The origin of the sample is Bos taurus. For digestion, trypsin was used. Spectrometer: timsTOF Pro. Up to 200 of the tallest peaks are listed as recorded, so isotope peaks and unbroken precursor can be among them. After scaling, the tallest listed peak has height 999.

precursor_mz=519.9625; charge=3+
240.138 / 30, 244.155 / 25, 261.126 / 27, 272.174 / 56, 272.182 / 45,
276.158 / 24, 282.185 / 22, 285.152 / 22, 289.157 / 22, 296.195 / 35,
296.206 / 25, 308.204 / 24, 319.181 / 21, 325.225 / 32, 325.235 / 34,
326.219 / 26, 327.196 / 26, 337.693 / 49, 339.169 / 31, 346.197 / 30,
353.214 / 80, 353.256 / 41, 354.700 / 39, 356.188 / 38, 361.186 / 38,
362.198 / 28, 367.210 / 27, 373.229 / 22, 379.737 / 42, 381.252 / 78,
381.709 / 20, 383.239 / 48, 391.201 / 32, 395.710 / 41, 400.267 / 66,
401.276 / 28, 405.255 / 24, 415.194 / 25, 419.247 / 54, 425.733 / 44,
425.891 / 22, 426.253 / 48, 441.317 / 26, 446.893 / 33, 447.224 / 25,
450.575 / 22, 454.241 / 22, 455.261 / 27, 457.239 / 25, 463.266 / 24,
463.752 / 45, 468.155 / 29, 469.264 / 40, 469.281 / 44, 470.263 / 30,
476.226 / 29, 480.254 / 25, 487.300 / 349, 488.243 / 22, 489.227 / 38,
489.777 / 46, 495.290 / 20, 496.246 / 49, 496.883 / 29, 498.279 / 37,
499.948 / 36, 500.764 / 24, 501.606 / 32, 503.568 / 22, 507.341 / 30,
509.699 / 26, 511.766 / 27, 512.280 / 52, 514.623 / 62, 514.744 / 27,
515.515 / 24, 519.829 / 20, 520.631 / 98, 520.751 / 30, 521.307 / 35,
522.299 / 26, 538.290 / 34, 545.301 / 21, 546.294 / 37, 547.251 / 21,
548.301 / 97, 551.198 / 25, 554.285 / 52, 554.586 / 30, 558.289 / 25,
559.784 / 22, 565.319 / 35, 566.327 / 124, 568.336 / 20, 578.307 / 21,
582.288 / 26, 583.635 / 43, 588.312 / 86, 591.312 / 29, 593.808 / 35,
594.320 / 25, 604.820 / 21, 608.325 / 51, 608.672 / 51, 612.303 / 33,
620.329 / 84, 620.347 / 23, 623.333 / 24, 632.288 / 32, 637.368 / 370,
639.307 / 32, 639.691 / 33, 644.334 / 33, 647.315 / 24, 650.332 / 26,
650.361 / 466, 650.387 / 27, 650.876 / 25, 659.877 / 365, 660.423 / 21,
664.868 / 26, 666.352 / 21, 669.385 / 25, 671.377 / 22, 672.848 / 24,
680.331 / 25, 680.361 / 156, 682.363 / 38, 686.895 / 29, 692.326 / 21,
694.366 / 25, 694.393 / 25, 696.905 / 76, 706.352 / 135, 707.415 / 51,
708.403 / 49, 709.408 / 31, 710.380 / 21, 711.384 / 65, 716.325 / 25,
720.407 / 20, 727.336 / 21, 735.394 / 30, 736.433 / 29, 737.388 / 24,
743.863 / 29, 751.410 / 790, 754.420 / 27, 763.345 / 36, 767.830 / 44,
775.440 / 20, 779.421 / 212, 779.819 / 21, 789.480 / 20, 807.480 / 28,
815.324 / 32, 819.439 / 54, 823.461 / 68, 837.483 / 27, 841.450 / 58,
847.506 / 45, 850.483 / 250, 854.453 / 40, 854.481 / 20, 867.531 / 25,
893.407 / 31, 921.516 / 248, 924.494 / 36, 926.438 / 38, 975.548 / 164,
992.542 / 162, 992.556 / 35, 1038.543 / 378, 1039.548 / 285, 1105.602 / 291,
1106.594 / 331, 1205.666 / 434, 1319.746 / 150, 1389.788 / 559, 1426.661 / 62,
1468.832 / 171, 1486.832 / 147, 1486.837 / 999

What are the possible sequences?
APALVNAAVTYSKPR
Probability correct: 0.99

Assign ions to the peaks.
y4++ 244.155
y2 272.174
a4 325.225
b4 353.214
internal-PALV 381.252
y3-NH3 383.239
y3 400.267
y4 487.300
internal-PALVN 495.290
b6 566.327
b7-NH3 620.347
b7 637.368
y5 650.361
y12-H2O++ 650.876
y12++ 659.877
b8 708.403
b8 13C 709.408
y6 751.410
b9 807.480
y7 850.483
y8 921.516
y9 992.556
y10 1106.594
y11 1205.666
y13 1389.788
y14-H2O 1468.832
y14 1486.837

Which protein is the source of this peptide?
ATP synthase F(0) complex subunit g, mitochondrial (ATP5MG, Q28852), residues 12 to 26 (other genes whose proteins hold it: 1).

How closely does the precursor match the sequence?
The m/z should be 519.9631 in theory, so the error is -1.2 ppm.

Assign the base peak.
m/z 1486.837: y14, the last 14 residues (PALVNAAVTYSKPR), charge 1+.

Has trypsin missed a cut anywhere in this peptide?
The peptide contains none.